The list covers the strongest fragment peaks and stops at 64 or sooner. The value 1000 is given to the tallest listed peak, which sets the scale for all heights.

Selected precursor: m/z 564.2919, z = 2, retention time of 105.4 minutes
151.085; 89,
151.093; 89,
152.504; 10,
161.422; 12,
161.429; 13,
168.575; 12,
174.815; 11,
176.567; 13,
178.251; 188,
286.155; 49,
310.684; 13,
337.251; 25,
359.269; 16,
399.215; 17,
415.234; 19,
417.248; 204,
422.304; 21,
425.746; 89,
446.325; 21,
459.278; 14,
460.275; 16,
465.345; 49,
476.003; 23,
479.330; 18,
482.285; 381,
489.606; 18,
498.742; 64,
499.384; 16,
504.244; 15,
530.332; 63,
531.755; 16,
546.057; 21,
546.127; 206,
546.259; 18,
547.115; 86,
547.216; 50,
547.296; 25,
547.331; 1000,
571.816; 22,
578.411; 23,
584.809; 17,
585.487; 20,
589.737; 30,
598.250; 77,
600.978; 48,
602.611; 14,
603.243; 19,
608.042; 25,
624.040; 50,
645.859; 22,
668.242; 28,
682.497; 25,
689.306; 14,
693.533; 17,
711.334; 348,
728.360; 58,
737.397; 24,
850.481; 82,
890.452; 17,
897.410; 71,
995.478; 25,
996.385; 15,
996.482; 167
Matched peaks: 417.248 y3, 530.332 y4, 598.250 b5, 711.334 b6, 897.410 b7, 996.482 b8
Peptide candidates:
#1 YYGDVIWVI: 98%
Mods: none; Error: -0.6 ppm; Share of listed intensity explained: 22%; Backbone bonds with an ion: 4 of 8; Taxon: Homo sapiens; Measured neutral mass: 1126.569 Da

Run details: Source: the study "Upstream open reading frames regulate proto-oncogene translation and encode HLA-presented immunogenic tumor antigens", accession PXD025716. The sample was sourced from Homo sapiens. Experimental condition: material: CD34-enriched hematopoietic progenitor cells from mobilized blood; clinical group: benign (no hematological malignancy); extract: HLA class I peptides (W6/32 immunoaffinity); method: nano-LC-MS/MS, Orbitrap Fusion Lumos, CID, positive. No enzymatic digestion preceded the measurement of these peptides. These are CID spectra.